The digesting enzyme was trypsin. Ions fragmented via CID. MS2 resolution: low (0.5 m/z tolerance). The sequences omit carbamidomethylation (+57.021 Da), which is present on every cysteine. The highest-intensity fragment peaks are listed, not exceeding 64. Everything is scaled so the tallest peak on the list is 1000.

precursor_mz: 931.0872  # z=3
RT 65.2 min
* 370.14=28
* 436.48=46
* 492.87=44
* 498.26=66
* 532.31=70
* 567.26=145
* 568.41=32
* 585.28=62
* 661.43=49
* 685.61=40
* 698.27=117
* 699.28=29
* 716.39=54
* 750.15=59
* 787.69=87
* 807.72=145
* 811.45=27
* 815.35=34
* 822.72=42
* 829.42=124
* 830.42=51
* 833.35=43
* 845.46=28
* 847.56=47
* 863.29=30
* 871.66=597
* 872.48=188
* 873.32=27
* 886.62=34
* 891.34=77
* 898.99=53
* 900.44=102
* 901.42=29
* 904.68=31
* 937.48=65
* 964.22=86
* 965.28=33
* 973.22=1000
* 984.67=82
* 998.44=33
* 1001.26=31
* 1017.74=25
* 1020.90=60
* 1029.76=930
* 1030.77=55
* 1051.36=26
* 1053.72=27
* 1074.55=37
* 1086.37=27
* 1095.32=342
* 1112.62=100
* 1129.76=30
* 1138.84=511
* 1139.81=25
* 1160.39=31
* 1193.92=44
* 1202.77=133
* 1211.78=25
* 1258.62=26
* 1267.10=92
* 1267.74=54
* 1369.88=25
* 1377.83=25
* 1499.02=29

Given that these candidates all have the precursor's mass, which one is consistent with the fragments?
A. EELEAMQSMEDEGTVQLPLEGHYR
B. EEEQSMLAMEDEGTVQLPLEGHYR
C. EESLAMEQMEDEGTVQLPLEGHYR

B fits best. Series b and y, matched ions: 15 for A, 21 for B and 16 for C.

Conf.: 0.99
Explained peaks:
| m/z | ion |
|---|---|
| 370.14 | b3-H2O |
| 436.48 | y7++ |
| 492.87 | y8++ |
| 498.26 | b4-H2O |
| 532.31 | y4 |
| 585.28 | b5-H2O |
| 661.43 | y5 |
| 685.61 | y12++ |
| 716.39 | b6-H2O |
| 750.15 | y13++ |
| 807.72 | y14++ |
| 829.42 | b7-H2O |
| 847.56 | b7 |
| 871.66 | y7 |
| 872.48 | y7 iso1 |
| 900.44 | b8-H2O |
| 904.68 | b16++ |
| 937.48 | y16++ |
| 964.22 | y17-H2O++ |
| 973.22 | y17++ |
| 984.67 | y8 |
| 1029.76 | y18++ |
| 1095.32 | y19++ |
| 1112.62 | y9 |
| 1138.84 | y20++ |
| 1202.77 | y21++ |
| 1211.78 | y10 |
| 1267.10 | y22++ |
| 1369.88 | y12 |
| 1499.02 | y13 |